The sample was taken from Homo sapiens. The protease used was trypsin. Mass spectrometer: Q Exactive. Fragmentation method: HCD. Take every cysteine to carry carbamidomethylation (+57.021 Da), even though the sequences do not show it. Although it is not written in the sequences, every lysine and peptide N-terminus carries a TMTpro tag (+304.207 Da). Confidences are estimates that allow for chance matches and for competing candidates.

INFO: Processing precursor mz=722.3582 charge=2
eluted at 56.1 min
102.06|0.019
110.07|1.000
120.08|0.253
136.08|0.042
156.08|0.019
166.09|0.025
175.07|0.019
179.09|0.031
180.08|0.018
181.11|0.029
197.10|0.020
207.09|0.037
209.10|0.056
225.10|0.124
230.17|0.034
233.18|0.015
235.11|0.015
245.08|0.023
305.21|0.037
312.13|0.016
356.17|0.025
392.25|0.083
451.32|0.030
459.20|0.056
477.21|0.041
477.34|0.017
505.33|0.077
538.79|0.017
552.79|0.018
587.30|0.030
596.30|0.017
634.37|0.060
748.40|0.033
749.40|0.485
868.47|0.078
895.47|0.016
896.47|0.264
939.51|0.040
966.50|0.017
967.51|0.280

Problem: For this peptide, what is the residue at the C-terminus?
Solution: F, phenylalanine.

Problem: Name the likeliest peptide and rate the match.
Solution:
1. SIEDFAHSSF | 99%

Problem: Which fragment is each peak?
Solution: imm(H) at 110.07; b4 at 749.40; b6 at 967.51; b5 at 896.47; imm(F) at 120.08; internal HS at 225.10; b1 at 392.25; a5 at 868.47; b2 at 505.33; b3 at 634.37; y4-18 at 459.20; internal AH at 209.10; y4 at 477.21; a6 at 939.51; intact tag at 305.21; internal HS-18 at 207.09; b8-18^2 at 587.30; internal AH-28 at 181.11; y1 at 166.09; internal FAH at 356.17; internal ED at 245.08; internal HS-28 at 197.10; internal SS at 175.07; imm(E) at 102.06; b7^2 at 552.79; a2 at 477.34; b8^2 at 596.30; internal HSS at 312.13; y2-18 at 235.11